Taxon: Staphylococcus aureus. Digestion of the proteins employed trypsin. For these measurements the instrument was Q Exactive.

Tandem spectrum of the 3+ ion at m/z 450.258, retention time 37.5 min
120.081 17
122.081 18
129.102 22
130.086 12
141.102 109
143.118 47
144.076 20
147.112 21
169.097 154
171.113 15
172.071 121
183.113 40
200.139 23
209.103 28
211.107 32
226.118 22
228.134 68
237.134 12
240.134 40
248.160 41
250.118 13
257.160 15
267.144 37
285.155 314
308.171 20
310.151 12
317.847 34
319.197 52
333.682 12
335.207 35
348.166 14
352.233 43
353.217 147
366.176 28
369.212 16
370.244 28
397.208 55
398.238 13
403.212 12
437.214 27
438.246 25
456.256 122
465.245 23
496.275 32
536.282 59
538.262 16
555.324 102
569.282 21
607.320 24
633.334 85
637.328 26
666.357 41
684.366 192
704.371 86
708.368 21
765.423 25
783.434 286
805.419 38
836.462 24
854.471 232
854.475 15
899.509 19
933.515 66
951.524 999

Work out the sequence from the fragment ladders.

The precursor's neutral mass is 1347.752 Da, given m/z 450.258 and charge 3+.

We read the y series from the C-terminus, starting from water plus a proton (19.018):
y1 147.112: +128.094 = K
y2 248.160: +101.048 = T
y3 319.197: +71.037 = A
y4 456.256: +137.059 = H
y5 555.324: +99.068 = V
y6 684.366: +129.042 = E
y7 783.434: +99.068 = V
y8 854.475: +71.041 = A
y9 951.524: +97.049 = P
From the last y ion to the whole peptide (MH+): 397.24 = an open gap

The b series goes from the N-terminus, and its starting value is a proton (1.007):
b2 228.134: +227.127 = maybe A + R, or L/I + N, or Q + V; order not shown
b3 285.155: +57.021 = G
b4 398.238: +113.083 = L/I

Result: [227.127 Da]GLPAVEVHATK, incomplete where a mass is shown. L is written for L/I.

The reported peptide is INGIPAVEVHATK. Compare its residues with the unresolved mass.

227.127: IN, 227.127 by calculation
Total: 1347.751 Da calculated, 1347.752 Da from the precursor.

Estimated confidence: 0.99
Explained peaks: 129.102: y1-H2O, 130.086: y1-NH3, 141.102: int. PA-CO, 143.118: int. GI-CO, 144.076: int. NG-CO, 147.112: y1, 169.097: int. PA, 171.113: int. GI, 172.071: int. NG, 200.139: a2, 209.103: int. HA, 211.107: b2-NH3, 228.134: b2, 237.134: int. VH, 248.160: y2, 257.160: a3, 267.144: b3-H2O, 285.155: b3, 308.171: int. VHA, 310.151: int. HAT, 319.197: y3, 333.682: y6-H2O(2+), 348.166: int. EVH-H2O, 366.176: int. EVH, 370.244: a4, 397.208: int. PAVE, 398.238: b4, 437.214: int. EVHA, 438.246: y4-H2O, 456.256: y4, 465.245: int. VEVH, 496.275: int. PAVEV, 555.324: y5, 633.334: int. PAVEVH, 666.357: y6-H2O, 684.366: y6, 765.423: y7-H2O, 783.434: y7, 836.462: y8-H2O, 854.475: y8, 933.515: y9-H2O, 951.524: y9